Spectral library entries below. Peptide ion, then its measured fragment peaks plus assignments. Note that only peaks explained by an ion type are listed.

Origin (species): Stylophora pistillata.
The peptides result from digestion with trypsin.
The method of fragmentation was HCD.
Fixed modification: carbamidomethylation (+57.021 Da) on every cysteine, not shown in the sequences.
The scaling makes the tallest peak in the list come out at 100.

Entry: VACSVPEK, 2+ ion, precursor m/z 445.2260
129.10	25	y1-H2O
130.09	11	y1-NH3
133.04	21	immonium C(cam)
143.12	46	a2
147.11	16	y1
171.11	28	b2
199.11	2	internal PE-CO
227.10	9	internal PE
232.08	8	internal AC
276.16	2	y2
329.13	9	internal CSV-H2O
331.14	2	b3
347.14	2	internal CSV
355.20	5	y3-H2O
360.17	14	y6^2
373.21	100	y3
400.16	3	b4-H2O
472.28	10	y4
559.31	25	y5
719.34	53	y6
790.38	49	y7
Reliability: very high

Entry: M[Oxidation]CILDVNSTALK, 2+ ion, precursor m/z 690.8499
129.10	69	y1-H2O
130.09	16	y1-NH3
133.04	19	immonium C(cam)
147.11	33	y1
260.20	11	y2
308.07	71	b2
357.16	18	b3-CH4SO
421.16	65	b3
633.36	26	y6
847.45	60	y8
960.54	100	y9
1073.62	46	y10
Reliability: very high

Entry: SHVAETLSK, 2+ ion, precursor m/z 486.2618
129.10	26	y1-H2O
130.09	10	y1-NH3
147.11	14	y1
197.10	13	a2
207.09	4	b2-H2O
209.14	1	internal HV-CO
216.13	6	y2-H2O
225.10	100	b2
234.14	23	y2
237.14	2	internal HV
284.12	2	internal AET-H2O
302.13	4	internal AET
302.17	1	internal TLS
306.16	3	b3-H2O
324.17	26	b3
347.23	6	y3
395.21	4	b4
401.21	2	internal VAET
442.74	16	y8^2
448.28	8	y4
477.25	6	precursor-H2O^2
524.25	2	b5
577.32	5	y5
607.28	6	b6-H2O
625.30	8	b6
630.34	2	y6-H2O
648.36	40	y6
720.37	5	b7-H2O
729.41	4	y7-H2O
747.43	63	y7
Reliability: very high

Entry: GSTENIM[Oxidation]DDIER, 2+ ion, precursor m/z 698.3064
175.12	26	y1
203.10	8	internal TE-CO
213.09	8	internal TE-H2O
228.10	25	b3-H2O
231.10	10	internal TE
304.16	14	y2
327.13	6	internal TEN-H2O
345.14	6	internal TEN
357.14	12	b4-H2O
417.25	18	y3
472.17	14	b5-NH3
532.27	18	y4
567.24	5	y9-NH3^2
585.25	8	b6-NH3
617.27	8	y10-H2O^2
647.30	40	y5
730.33	46	y6-CH4SO
776.32	5	y6-H2O
794.33	100	y6
843.42	19	y7-CH4SO
907.42	32	y7
957.46	28	y8-CH4SO
1004.43	7	y8-NH3
1021.46	55	y8
1086.50	7	y9-CH4SO
1150.51	14	y9
Reliability: very high

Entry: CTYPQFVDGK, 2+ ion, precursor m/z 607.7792
120.08	3	immonium F
129.10	16	y1-H2O
130.09	3	y1-NH3
133.04	15	a1
136.08	44	immonium Y
147.11	11	y1
204.13	19	y2
226.12	17	internal PQ
234.09	30	a2
244.07	38	b2-H2O
262.08	41	b2
319.16	17	y3
373.19	13	internal PQF
395.71	17	y7^2
407.14	21	b3-H2O
418.23	10	y4
425.15	11	b3
472.25	8	internal PQFV
565.30	20	y5
587.28	18	internal PQFVD
693.35	4	y6
772.39	3	y7-H2O
790.41	100	y7
935.47	4	y8-H2O
953.47	34	y8
1054.51	4	y9
Reliability: very high

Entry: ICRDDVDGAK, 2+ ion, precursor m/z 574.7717
129.10	83	y1-H2O
130.09	44	y1-NH3
147.11	78	y1
187.11	4	internal DV-CO
200.14	4	y2-H2O
201.12	4	y2-NH3
215.10	3	internal DV
218.15	15	y2
258.14	3	y3-NH3
275.17	75	y3
390.20	11	y4
430.22	3	b3
437.69	4	b7^2
466.20	8	b8^2
489.26	22	y5
509.72	3	y9-NH3^2
518.23	11	y9^2
545.25	4	b4
565.77	22	precursor-H2O^2
566.27	20	precursor-NH3^2
660.27	42	b5
759.34	11	b6
858.40	3	y8-NH3
874.37	100	b7
931.39	34	b8
974.44	34	a9
1002.43	44	b9
Reliability: very high